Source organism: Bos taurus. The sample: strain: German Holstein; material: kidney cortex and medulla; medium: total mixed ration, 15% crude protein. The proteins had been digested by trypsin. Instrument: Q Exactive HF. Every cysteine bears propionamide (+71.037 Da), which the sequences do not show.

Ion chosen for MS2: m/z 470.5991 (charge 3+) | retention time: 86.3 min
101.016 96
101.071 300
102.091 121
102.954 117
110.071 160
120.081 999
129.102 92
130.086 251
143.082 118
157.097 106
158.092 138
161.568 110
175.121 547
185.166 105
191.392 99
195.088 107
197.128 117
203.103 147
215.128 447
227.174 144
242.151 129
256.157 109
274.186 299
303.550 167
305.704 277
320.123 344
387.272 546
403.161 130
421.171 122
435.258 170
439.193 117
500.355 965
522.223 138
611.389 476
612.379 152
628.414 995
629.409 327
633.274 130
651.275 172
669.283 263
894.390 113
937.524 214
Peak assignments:
- imm Q, 101.071
- imm F, 120.081
- y_1-NH3, 158.092
- y_1, 175.121
- b_2, 203.103
- LL internal, 227.174
- IQ internal, 242.151
- y_2, 274.186
- FGD internal, 320.123
- y_3, 387.272
- TFGD internal, 421.171
- y_4, 500.355
- b_5, 522.223
- y_5-NH3, 611.389
- y_5, 628.414
- b_6-H2O, 651.275
- b_6, 669.283
Leading candidate: TTFGDFIQLLVR
Confidence in the match: 99%
Modified residues: none | Precursor error: +2.8 ppm | Backbone bonds with an ion: 8 of 11 | From protein: 10-formyltetrahydrofolate dehydrogenase (ALDH1L1, E1BMG9) | Location: 382-393 | Precursor neutral mass: 1408.775 Da | Specificity: one end was not made by the enzyme